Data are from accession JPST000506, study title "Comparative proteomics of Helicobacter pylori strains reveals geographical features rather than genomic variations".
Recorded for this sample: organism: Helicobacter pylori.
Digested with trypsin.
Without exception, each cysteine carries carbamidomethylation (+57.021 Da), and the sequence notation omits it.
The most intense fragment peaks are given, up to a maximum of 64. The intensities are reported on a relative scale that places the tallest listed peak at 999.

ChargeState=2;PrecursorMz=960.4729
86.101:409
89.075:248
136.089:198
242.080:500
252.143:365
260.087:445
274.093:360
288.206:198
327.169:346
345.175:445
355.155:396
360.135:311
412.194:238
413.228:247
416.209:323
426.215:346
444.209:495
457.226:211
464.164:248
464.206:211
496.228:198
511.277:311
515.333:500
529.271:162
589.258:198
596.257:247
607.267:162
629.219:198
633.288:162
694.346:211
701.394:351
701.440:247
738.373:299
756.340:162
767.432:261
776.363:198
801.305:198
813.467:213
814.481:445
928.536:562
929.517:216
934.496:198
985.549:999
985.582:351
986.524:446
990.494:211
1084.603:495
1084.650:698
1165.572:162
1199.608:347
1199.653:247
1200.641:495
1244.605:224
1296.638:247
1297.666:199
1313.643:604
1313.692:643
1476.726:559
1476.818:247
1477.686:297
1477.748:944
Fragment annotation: {"b3-18": 242.080, "b3": 260.087, "y2": 288.206, "b4-18": 355.155, "b5": 444.209, "y4": 515.333, "b6-18": 589.258, "b6": 607.267, "y6": 814.481, "y7": 928.536, "y8": 985.549, "y10": 1199.653, "y11": 1313.692}
Sequence: N[+0.9840]GSIAYNDVGNLWNIIR (prob. 99%)
Modified residues: deamidation on N1; Chemical formula: C85H130N24O27; Monoisotopic mass: 1918.9537 Da; Precursor mass error: -11.7 ppm; Cleavages seen: 9 of 16; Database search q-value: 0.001; Residues the ladder does not order: N1-S3, I4-A5, D8-V9, L12-W13, N14-I15, I16-R17